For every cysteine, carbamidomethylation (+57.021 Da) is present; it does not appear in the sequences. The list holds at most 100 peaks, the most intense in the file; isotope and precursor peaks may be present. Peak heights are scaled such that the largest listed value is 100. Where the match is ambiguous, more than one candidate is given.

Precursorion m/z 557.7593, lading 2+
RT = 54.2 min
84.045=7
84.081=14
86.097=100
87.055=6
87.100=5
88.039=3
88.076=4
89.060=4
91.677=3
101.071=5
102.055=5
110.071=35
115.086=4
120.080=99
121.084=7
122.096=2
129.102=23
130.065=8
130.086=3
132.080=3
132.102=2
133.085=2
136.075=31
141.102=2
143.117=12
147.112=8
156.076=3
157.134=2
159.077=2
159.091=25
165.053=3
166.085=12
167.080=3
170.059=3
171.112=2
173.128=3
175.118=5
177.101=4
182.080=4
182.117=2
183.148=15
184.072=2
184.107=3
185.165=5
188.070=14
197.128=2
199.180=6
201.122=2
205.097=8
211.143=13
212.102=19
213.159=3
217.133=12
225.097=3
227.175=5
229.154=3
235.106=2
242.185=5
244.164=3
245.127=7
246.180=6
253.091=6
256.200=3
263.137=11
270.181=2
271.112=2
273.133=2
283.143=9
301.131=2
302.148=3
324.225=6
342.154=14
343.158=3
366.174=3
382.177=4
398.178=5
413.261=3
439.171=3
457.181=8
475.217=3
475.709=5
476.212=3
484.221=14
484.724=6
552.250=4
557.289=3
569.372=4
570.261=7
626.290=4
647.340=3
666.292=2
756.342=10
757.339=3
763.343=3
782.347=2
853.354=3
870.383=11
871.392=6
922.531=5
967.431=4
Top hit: FPNWLDHW [almost certain]
Error: +0.7 ppm
Intensity explained: 57%
Backbone bonds with an ion: 7 of 7
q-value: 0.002
Precursor neutral mass: 1113.504 Da
Peptide ends: one end was not made by the enzyme
Stretches of unproven order: none
What each peak is: 86.097 L/I immonium; 87.055 N immonium; 87.100 L/I immonium 13C; 88.039 D immonium; 110.071 H immonium; 120.080 F immonium; 121.084 F immonium 13C; 159.091 W immonium; 184.107 PN-CO internal; 205.097 y1; 212.102 PN internal; 217.133 a2; 225.097 DH-CO internal; 245.127 b2; 253.091 DH internal; 342.154 y2; 343.158 y2 13C; 366.174 LDH internal; 398.178 PNW internal; 439.171 y3-H2O; 457.181 y3; 475.217 y7-H2O++; 475.709 y7-NH3++; 476.212 y7-NH3++ 13C; 484.221 y7++; 484.724 y7++ 13C; 552.250 y4-H2O; 570.261 y4; 626.290 PNWLD internal; 756.342 y5; 757.339 y5 13C; 763.343 PNWLDH internal; 853.354 y6-NH3; 870.383 y6; 871.392 y6 13C; 967.431 y7

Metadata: Protease used: trypsin. Peptides were fragmented with HCD.